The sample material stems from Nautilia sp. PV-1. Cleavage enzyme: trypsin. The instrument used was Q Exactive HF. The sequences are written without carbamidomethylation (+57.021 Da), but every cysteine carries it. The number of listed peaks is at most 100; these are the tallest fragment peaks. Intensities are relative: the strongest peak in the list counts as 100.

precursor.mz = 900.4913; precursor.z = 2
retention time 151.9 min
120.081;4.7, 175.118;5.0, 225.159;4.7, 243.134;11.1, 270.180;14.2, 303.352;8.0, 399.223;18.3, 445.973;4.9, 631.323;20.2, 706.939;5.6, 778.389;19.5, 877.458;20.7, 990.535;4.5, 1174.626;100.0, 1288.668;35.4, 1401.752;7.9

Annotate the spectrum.
120.081 immonium F | 175.118 y1 | 243.134 IE internal | 270.180 b3 | 399.223 b4 | 631.323 y5 | 778.389 y6 | 877.458 y7 | 990.535 y8 | 1174.626 y10 | 1288.668 y11 | 1401.752 y12

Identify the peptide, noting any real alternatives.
{"GVIELNPSIVFPMIDR": "99%"}

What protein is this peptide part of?
Flagellar motor switch protein FliM (fliM, B9L5V1, Nautilia profundicola), residues 118 to 133.

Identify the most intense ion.
You are looking at y10 at m/z 1174.626, which corresponds to the last 10 residues (PSIVFPMIDR), charge 1+.

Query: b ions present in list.
b3 and b4.

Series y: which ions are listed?
y1, y5, y6, y7, y8, y10, y11 and y12.